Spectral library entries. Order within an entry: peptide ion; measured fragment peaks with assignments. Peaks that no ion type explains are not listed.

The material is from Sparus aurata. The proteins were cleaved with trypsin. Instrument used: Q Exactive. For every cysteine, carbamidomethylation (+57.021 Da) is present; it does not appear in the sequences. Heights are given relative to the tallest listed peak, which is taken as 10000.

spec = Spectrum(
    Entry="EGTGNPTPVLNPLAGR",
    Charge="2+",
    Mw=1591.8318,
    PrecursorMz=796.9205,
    data=[(158.091, 1067, "y1-NH3"), (159.076, 1063, "a2"), (175.118, 2578, "y1"), (303.176, 864, "y3"), (441.171, 919, "b5-H2O"), (468.782, 1909, "y9^2"), (513.312, 2075, "y5"), (627.353, 1024, "y6"), (740.440, 1427, "y7"), (788.410, 850, "parent-NH3^2"), (936.556, 10000, "y9"), (1037.599, 1256, "y10"), (1134.656, 7271, "y11")]
)
How sure: very strong, 99%